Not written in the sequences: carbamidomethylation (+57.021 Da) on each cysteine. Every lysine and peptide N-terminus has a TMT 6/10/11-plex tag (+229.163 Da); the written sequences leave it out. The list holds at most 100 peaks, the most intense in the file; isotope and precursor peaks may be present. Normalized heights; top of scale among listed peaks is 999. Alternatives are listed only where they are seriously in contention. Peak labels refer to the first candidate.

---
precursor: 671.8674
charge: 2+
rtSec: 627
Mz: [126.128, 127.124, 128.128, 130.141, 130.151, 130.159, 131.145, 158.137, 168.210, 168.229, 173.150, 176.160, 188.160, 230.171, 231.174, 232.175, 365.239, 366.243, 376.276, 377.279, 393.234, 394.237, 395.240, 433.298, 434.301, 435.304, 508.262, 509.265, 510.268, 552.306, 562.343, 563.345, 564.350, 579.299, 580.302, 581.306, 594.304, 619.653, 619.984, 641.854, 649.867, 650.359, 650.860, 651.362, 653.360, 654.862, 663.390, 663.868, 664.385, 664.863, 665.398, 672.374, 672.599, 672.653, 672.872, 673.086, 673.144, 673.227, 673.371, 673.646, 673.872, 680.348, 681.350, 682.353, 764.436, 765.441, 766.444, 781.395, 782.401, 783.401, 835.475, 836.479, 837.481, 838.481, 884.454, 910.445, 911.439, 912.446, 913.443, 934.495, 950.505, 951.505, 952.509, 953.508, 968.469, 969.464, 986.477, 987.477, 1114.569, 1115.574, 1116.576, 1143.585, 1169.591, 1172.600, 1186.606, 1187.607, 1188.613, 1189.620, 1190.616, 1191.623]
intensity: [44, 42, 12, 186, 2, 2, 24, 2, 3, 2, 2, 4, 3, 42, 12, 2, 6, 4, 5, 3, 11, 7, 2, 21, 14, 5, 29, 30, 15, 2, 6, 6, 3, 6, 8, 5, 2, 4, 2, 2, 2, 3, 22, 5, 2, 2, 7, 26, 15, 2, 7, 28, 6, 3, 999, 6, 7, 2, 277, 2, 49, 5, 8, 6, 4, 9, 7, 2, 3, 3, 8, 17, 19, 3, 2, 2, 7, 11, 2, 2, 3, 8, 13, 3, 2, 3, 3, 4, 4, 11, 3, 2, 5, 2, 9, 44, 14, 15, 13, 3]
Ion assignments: y1 +K 376.276, y2 +G 433.298, y3 +E 562.343, y4 +T 663.390, y5 +T 764.436, y6 +A 835.475, y7 +D 950.505, b1 +Y 393.234, b2 +D 508.262, b3 +A 579.299, b4 +T 680.348, b5 +T 781.395, b6 +E 910.445, a1 365.239, whole tag 230.171, reporter ion 126.128, reporter ion 127.124, reporter ion 128.128, reporter ion 130.141, reporter ion 131.145, whole tag 13C 231.174, whole tag 13C2 232.175, y1 13C 377.279
First choice: YDATTEGK [0.99]
Modified residues: only the fixed ones
Chemical formula: C53[13C]8H97N11[15N]2O20
Species: Chlamydomonas reinhardtii
Order not shown by the fragments: none

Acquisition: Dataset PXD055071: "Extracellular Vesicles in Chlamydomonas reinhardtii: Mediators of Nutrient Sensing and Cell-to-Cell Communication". The material is from Chlamydomonas reinhardtii. The sample: material: extracellular vesicles from culture medium. Digestion protease: trypsin. Note that the data were acquired on Orbitrap Fusion with HCD fragmentation.